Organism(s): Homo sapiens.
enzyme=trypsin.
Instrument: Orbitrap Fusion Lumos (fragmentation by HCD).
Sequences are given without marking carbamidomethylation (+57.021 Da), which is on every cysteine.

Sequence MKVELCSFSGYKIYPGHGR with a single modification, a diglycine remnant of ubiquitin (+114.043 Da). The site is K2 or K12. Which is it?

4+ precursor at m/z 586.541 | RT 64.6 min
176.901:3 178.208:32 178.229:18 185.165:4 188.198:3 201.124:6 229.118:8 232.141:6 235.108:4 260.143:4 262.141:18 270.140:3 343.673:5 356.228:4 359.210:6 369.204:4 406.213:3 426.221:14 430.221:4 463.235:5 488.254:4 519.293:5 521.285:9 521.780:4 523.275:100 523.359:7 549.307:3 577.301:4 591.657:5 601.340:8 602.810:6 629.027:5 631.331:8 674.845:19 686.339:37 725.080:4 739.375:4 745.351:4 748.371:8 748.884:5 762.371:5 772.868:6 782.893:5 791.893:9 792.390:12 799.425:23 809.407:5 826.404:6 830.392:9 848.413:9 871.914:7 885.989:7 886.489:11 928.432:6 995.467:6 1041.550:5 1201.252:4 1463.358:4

Localization to K12 is in line with y_8(2+) at 521.285, y_11(2+) at 674.845 and b_7 at 848.413; localization to K2 is not. Site = K12; peptide = MKVELCSFSGYK[GG]IYPGHGR.

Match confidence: 99%
Labelled peaks: 201.124 internal VE-CO; 229.118 internal VE; 232.141 y_2; 235.108 internal SF; 260.143 b_2; 262.141 y_5(2+); 343.673 y_6(2+); 356.228 internal K[GG]I; 359.210 b_3; 369.204 y_3; 426.221 y_4; 488.254 b_4; 519.293 internal YK[GG]I; 521.285 y_8(2+); 523.275 y_5; 601.340 b_5; 602.810 y_9(2+); 631.331 y_10(2+); 674.845 y_11(2+); 686.339 y_6; 739.375 y_12-H2O(2+); 748.371 y_12(2+); 772.868 b_12(2+); 782.893 y_13-H2O(2+); 791.893 y_13(2+); 792.390 y_13(2+) 13C; 799.425 y_7; 830.392 b_7-H2O; 848.413 b_7; 871.914 y_14(2+); 995.467 b_8; 1041.550 y_8